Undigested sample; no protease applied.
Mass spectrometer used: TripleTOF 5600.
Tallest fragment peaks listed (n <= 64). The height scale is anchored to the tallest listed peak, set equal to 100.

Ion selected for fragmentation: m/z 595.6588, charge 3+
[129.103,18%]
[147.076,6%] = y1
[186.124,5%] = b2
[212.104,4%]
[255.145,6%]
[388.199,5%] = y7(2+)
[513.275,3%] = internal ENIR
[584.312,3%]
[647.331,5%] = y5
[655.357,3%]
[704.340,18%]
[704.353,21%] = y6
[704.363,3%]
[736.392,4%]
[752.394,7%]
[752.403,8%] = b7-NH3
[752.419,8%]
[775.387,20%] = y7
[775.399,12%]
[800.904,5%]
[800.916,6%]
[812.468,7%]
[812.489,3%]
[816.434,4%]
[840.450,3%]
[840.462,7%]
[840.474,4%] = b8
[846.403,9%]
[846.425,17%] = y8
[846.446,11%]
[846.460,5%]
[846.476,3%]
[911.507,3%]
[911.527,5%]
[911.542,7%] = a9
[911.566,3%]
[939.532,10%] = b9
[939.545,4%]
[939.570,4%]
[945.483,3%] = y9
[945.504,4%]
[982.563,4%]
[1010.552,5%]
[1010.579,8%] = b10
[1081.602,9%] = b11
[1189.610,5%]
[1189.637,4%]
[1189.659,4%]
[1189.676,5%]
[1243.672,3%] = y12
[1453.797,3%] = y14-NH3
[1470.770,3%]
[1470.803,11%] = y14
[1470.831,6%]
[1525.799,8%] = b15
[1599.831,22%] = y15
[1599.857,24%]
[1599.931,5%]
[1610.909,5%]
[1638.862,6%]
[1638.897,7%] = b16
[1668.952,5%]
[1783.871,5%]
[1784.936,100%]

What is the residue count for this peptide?
Its length is 17 residues.

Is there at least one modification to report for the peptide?
No modification to report.

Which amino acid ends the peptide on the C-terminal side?
Q = glutamine.

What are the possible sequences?
GKENIRAAVAAGCRQIQ
Certainty: almost certain
Alternative assignments: none found

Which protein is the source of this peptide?
Cytosol aminopeptidase (LAP3, P28838), residues 117 to 133.

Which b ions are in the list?
b2, b8, b9, b10, b11, b15 and b16.

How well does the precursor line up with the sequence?
Theoretical m/z = 595.6565, thus error = +3.9 ppm.

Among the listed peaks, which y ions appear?
y1, y5, y6, y7, y8, y9, y12, y14 and y15.